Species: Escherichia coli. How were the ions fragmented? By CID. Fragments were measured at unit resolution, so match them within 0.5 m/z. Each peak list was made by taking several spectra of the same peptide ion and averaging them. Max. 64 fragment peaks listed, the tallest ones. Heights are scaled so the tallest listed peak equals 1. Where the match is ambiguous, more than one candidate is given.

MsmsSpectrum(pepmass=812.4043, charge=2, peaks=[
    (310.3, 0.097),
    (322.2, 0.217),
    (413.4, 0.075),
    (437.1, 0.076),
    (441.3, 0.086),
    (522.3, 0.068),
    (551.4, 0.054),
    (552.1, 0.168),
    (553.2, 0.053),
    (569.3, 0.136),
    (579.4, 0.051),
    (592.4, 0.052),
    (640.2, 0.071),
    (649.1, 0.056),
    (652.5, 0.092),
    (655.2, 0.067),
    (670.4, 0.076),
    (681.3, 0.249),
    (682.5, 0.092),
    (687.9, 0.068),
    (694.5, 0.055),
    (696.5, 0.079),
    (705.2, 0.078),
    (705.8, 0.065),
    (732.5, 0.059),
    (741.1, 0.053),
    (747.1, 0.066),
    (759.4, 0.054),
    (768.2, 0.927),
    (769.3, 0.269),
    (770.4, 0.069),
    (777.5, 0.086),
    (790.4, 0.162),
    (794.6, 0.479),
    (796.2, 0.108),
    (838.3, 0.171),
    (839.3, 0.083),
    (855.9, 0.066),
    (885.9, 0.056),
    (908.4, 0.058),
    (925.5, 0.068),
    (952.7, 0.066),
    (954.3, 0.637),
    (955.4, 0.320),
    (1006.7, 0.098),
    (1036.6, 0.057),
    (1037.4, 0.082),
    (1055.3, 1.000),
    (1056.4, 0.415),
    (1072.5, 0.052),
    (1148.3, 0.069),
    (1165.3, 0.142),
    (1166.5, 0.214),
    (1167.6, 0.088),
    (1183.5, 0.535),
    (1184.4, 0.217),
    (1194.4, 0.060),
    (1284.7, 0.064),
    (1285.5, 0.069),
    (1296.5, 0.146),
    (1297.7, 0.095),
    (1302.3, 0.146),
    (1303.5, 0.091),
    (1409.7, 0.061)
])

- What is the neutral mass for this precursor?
  1622.794 Da, found by subtracting 1.00728 from the m/z and multiplying the difference by 2.

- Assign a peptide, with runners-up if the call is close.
  LTLLQTWSEDDFR (confidence 99%)

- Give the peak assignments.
  322.2: y2
437.1: y3
552.1: y4
681.3: y5
768.2: y6
954.3: y7
1055.3: y8
1183.5: y9
592.4: y9(2+)
1296.5: y10
1409.7: y11
705.2: y11(2+)
441.3: b4
569.3: b5
670.4: b6
1072.5: b9
1302.3: b11
1037.4: y8-18
1165.3: y9-18
1166.5: y9-17
310.3: b3-18
551.4: b5-18
652.5: b6-18
838.3: b7-18
925.5: b8-18
1284.7: b11-18
1285.5: b11-17
413.4: a4
553.2: y4 isotope
769.3: y6 isotope
839.3: b7-18 isotope
955.4: y7 isotope
1056.4: y8 isotope
1167.6: y9-17 isotope
1184.4: y9 isotope
1297.7: y10 isotope
1303.5: b11 isotope